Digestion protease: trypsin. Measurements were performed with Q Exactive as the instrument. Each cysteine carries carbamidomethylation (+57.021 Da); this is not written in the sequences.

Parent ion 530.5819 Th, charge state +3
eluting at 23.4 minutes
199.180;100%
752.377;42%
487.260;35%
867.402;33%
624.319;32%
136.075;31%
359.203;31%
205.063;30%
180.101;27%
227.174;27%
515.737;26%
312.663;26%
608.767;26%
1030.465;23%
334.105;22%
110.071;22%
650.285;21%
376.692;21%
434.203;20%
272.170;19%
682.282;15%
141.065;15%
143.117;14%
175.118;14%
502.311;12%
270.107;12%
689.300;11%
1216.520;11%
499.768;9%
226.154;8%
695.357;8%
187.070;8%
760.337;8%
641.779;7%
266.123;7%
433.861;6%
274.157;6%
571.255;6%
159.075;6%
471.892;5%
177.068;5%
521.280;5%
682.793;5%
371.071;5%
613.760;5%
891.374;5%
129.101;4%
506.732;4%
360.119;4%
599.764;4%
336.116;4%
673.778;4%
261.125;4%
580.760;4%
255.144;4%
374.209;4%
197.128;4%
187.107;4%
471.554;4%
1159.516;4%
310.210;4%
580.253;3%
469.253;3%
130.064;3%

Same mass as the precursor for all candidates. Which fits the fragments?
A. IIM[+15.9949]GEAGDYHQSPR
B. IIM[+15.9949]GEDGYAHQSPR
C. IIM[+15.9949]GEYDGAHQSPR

Candidate C. How many b and y ions match? 15 for A, 16 for B and 20 for C.

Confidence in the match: confident
Marked peaks: immonium H = 110.07, immonium Y = 136.08, internal-GE-CO = 159.08, y1 = 175.12, internal-M[+15.9949]G-CO = 177.07, internal-GE = 187.07, a2 = 199.18, internal-M[+15.9949]G = 205.06, b2 = 227.17, y2-NH3 = 255.14, internal-IM[+15.9949] = 261.13, internal-HQ = 266.12, y2 = 272.17, b3-CH4SO = 310.21, y5^2 = 312.66, internal-M[+15.9949]GE = 334.11, internal-YDG = 336.12, y3 = 359.20, b3 = 374.21, y7^2 = 376.69, y8^2 = 434.20, y4-H2O = 469.25, y4 = 487.26, y9-H2O^2 = 506.73, y9^2 = 515.74, y10-H2O^2 = 571.26, y10^2 = 580.25, y10^2 isotope = 580.76, y11-H2O^2 = 599.76, y11^2 = 608.77, y5 = 624.32, y12-CH4SO^2 = 650.29, y12-NH3^2 = 673.78, y12^2 = 682.28, y6 = 695.36, y7 = 752.38, y8 = 867.40, y9 = 1030.47, y10 = 1159.52, y11 = 1216.52